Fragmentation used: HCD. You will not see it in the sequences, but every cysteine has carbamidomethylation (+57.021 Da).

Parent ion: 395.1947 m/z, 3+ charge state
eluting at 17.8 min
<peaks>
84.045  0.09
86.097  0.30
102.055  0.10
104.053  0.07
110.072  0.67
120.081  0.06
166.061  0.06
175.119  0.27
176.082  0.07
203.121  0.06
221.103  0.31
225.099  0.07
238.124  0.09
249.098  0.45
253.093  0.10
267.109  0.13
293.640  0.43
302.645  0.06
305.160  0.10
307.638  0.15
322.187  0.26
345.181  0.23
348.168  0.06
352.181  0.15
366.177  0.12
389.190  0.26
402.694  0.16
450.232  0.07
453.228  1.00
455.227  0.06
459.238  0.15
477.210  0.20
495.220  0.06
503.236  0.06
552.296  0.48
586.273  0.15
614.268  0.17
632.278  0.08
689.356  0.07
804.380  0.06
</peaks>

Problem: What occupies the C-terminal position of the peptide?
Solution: That is arginine (R).

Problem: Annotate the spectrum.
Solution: {"453.228": "y3", "110.072": "immonium H", "552.296": "y4", "249.098": "b2-H2O", "86.097": "immonium L/I", "175.119": "y1", "322.187": "y2", "389.190": "precursor-H2O 3+", "345.181": "y5 2+", "477.210": "b4-H2O", "614.268": "b5-H2O", "402.694": "y6 2+", "459.238": "y7 2+", "352.181": "y8 3+", "307.638": "b5-H2O 2+", "267.109": "b2", "366.177": "b6 2+", "253.093": "internal DH", "102.055": "a1", "305.160": "y2-NH3", "84.045": "immonium E-H2O", "632.278": "b5", "450.232": "y7-H2O 2+", "225.099": "internal DH-CO", "104.053": "immonium M", "689.356": "y5", "804.380": "y6", "503.236": "internal HLDH", "495.220": "b4", "120.081": "immonium F"}

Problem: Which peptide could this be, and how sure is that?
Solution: EHLDHVMFR
ID confidence: near certain